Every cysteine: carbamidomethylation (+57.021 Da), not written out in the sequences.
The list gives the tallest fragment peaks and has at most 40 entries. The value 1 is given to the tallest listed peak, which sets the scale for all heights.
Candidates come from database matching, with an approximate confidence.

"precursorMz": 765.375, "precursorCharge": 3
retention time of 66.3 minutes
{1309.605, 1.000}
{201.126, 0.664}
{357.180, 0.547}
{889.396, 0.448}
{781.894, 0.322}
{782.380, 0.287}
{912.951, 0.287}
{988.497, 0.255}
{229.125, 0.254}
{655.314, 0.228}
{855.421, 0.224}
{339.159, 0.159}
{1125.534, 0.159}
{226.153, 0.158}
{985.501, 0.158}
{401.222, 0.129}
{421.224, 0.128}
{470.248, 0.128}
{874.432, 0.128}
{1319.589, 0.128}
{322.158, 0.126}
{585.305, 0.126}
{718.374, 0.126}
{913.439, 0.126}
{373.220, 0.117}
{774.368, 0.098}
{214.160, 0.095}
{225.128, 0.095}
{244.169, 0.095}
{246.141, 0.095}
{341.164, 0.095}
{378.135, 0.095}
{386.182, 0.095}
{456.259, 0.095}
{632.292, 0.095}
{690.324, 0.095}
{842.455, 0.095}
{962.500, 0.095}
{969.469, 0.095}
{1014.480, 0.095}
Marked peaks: y2 +PK at 244.169; y7 at 774.368; y8 +D at 889.396; y10 +HV at 1125.534; y12 +PS at 1309.605; y12^2+ at 655.314; y15^2+ +PGV at 781.894; y16^2+ +F at 855.421; y18^2+ +LD at 969.469; b3 +DIQ at 357.180; b9 at 985.501; y2-H2O at 226.153; a2 at 201.126; internal FPGV at 401.222
Top candidate: DIQLDFPGVPSHVDAAVECPK
Probability correct: 0.90
Lower-ranked matches: none found
PTMs: only the fixed ones; Bonds covered: 8 of 20; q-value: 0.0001; Stretches of unproven order: D1-Q3, L4-D5, P7-V9, P10-S11, H12-V13, A15-C19, P20-K21

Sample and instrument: Sample origin: Oncorhynchus mykiss. Sample details: material: posterior intestinal mucosa; treatment: Yersinia ruckeri biotype 1 (CSF007-82) bath exposure; time: 3 days post exposure; extract: FASP tryptic digest. Enzyme used for proteolysis: trypsin. The data come from TripleTOF 5600.